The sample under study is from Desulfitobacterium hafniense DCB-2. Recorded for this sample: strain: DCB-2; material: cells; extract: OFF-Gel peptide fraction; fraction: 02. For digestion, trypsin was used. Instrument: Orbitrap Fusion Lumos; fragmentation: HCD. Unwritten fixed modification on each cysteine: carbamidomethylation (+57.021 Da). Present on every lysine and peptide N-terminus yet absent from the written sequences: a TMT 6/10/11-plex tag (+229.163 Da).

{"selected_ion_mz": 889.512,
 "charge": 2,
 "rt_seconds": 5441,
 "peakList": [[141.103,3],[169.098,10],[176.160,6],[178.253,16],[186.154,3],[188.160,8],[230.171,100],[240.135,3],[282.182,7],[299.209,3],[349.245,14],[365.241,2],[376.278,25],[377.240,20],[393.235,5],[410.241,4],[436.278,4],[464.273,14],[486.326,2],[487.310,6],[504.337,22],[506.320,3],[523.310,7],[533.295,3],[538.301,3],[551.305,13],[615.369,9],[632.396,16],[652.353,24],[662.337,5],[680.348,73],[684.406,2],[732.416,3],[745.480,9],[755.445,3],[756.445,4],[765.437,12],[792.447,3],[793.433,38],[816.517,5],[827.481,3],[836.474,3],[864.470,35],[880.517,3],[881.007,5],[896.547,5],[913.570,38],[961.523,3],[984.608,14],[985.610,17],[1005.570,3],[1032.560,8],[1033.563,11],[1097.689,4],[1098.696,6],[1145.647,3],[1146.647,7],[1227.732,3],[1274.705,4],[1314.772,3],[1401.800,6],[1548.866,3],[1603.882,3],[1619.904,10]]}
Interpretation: FSSEIAPALQQK with an M+1 precursor, probability 90%
Modifications: only the fixed ones
Formula: C75[13C]8H135N17[15N]2O23
Calculated monoisotopic mass: 1776.0187 Da
Ions assigned:
y1 376.278
y2 504.337
y3 632.396
y4 745.480
y5 816.517
y6 913.570
y7 984.608
y8 1097.689
b1 377.240
b2 464.273
b3 551.305
b4 680.348
b5 793.433
b6 864.470
b7 961.523
b8 1032.560
b9 1145.647
y2-H2O 486.326
y2-NH3 487.310
y3-NH3 615.369
y6-NH3 896.547
b3-H2O 533.295
b4-H2O 662.337
a1 349.245
a2 436.278
a3 523.310
a4 652.353
a5 765.437
a6 836.474
int AP-CO 141.103
int AP 169.098
int APA 240.135
int IAP 282.182
int PALQ 410.241
int PALQQ 538.301
whole tag 230.171
y7 M+1 985.610
b8 M+1 1033.563
y8 M+1 1098.696
b9 M+1 1146.647